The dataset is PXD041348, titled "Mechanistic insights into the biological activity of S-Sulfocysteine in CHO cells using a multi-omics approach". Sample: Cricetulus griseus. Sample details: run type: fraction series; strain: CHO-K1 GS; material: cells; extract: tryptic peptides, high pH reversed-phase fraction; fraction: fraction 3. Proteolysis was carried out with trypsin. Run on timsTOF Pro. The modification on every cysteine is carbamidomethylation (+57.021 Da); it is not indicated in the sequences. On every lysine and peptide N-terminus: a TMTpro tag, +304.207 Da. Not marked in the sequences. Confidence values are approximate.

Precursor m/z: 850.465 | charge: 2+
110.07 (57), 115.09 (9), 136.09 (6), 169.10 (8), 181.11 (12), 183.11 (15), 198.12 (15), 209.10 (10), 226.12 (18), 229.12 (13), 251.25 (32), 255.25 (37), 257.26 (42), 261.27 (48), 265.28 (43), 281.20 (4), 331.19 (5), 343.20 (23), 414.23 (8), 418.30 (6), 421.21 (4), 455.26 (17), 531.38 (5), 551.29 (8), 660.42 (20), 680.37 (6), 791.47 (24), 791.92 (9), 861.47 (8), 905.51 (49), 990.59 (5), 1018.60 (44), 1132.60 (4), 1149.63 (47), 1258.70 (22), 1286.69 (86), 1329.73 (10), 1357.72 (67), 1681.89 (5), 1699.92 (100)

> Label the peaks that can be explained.
Imm-H = 110.07 | int HA-CO = 181.11 | int PQ-CO = 198.12 | int HA = 209.10 | int PQ = 226.12 | y(2)-NH3 = 229.12 | y(3) = 343.20 | y(4) = 414.23 | b(1) = 418.30 | b(2) = 531.38 | y(5) = 551.29 | b(3) = 660.42 | b(4) = 791.47 | b(11)(2+) = 791.92 | b(5) = 905.51 | a(6) = 990.59 | b(6) = 1018.60 | b(7)-NH3 = 1132.60 | b(7) = 1149.63 | a(8) = 1258.70 | b(8) = 1286.69 | a(9) = 1329.73 | b(9) = 1357.72 | prec = 1699.92

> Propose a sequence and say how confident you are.
1) LLEMNLMHAPQV (very strong)

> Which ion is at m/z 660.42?
What appears at m/z 660.42 is b(3), namely the first 3 residues (LLE), charge 1+.

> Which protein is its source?
Clathrin heavy chain 1 (H671_7g18204, A0A061I1I7), residues 1243 to 1254; it is shared, with other genes numbering 2.